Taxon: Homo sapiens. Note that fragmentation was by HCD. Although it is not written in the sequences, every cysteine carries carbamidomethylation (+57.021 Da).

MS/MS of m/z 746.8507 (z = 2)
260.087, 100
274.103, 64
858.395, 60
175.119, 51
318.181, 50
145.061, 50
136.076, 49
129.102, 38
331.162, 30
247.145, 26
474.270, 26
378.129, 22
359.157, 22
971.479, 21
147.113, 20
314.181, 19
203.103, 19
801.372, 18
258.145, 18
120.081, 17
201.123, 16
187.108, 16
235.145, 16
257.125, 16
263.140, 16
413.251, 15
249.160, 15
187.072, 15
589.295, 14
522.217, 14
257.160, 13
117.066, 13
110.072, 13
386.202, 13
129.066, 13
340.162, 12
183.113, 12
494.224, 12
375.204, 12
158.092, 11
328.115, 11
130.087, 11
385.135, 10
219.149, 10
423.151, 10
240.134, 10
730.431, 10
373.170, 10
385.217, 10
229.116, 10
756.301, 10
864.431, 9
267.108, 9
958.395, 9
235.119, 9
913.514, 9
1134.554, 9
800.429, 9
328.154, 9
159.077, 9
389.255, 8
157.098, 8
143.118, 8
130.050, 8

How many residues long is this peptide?
It contains 14 residues.

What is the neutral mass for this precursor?
Applying (m/z − 1.00728) × 2 yields 1491.687 Da.

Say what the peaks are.
147.11 = y1 +K, 474.27 = y4 +AQQ, 589.30 = y5 +D, 801.37 = y7 +PD, 858.40 = y8 +G, 971.48 = y9 +I, 1134.55 = y10 +Y, 145.06 = b2 +SG, 260.09 = b3 +D, 359.16 = b4 +V, 522.22 = b5 +Y, 129.10 = y1-H2O, 130.09 = y1-NH3, 257.16 = y2-H2O, 258.15 = y2-NH3, 385.22 = y3-H2O, 386.20 = y3-NH3, 117.07 = a2, 331.16 = a4, 494.22 = a5, 328.12 = PDD internal, 385.14 = GPDD internal, 136.08 = imm Y

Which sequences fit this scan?
#1 SGDVYIGPDDAQQK	confident

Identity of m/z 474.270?
Peak m/z 474.270 -> y4: the last 4 residues (AQQK), charge 1+.

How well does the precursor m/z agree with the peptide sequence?
Error +1.8 ppm vs. calculated m/z 746.8494.